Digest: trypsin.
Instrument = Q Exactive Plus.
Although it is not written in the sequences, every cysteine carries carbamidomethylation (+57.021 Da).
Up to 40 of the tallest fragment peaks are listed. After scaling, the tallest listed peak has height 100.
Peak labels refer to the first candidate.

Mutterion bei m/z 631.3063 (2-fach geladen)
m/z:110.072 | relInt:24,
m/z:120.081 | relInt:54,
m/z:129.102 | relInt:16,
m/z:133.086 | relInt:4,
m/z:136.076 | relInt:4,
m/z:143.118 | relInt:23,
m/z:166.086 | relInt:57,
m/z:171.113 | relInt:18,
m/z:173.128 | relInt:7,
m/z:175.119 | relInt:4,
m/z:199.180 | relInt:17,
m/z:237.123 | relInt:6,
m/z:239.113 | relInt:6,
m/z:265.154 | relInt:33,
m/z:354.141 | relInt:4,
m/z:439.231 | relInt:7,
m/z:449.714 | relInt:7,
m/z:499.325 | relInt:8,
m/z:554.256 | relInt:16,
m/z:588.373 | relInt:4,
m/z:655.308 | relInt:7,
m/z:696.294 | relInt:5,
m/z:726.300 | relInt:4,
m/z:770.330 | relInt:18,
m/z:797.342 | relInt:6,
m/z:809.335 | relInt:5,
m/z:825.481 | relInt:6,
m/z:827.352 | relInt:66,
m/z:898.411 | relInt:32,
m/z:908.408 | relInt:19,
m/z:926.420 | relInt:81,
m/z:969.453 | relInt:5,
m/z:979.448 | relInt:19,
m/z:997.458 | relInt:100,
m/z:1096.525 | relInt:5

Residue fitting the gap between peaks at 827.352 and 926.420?
gap=99.068; residue=valine (V); residue mass=99.068

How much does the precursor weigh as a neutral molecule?
Applying (m/z − 1.00728) × 2 yields 1260.598 Da.

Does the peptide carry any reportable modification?
None.

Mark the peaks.
166.086,y1
265.154,y2
439.231,b4
554.256,b5
655.308,b6
770.330,b7
827.352,b8
926.420,b9
997.458,b10
1096.525,b11
809.335,b8-H2O
908.408,b9-H2O
979.448,b10-H2O
173.128,a2
143.118,internal VA-CO
171.113,internal VA
239.113,internal TH
354.141,internal THD
110.072,imm(H)
120.081,imm(F)

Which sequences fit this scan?
SITHDTDGVAVF
P(correct): 0.99
Runners-up: none close

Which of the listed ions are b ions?
b4, b5, b6, b7, b8, b9, b10 and b11.